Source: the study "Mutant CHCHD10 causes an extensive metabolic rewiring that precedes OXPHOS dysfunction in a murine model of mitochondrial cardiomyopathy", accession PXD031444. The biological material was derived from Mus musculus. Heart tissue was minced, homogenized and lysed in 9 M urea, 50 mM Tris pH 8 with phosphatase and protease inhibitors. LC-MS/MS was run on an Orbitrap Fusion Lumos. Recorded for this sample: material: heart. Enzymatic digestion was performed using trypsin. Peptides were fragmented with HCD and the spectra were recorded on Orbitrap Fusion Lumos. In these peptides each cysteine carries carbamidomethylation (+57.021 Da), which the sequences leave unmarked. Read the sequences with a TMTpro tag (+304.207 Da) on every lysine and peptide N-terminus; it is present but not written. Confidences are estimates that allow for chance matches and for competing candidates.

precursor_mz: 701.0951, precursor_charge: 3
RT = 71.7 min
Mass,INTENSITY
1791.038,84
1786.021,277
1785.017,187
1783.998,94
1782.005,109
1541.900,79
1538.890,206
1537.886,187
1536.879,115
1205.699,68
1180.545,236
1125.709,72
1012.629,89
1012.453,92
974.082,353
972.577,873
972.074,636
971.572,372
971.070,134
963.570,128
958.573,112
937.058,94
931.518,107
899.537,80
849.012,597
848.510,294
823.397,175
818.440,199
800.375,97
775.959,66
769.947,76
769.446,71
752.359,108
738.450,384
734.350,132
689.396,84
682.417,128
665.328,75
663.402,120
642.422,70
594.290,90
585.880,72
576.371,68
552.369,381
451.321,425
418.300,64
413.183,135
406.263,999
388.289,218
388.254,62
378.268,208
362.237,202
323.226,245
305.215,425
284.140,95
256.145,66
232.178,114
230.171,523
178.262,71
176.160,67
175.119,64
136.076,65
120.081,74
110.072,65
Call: TPWELKWTK (prob. 99%)
Modifications: only the fixed ones; Molecular formula: C82[13C]21H160N16[15N]6O23; Calculated monoisotopic mass: 2100.2553 Da; Mass error: +3.9 ppm; Matched intensity: 38%; Bond coverage: 7 of 8; Neutral mass: 2100.263 Da; Order not fixed by the main ion series: P2-W3
Annotation:
451.321: y1
552.369: y2
738.450: y3
585.880: y4(2+)
642.422: y5(2+)
848.510: y8(2+)
406.263: b1
689.396: b3
818.440: b4
931.518: b5
682.417: b6(2+)
378.268: a1
413.183: PWE internal
958.573: PWELK internal
305.215: intact tag
849.012: y8(2+) iso1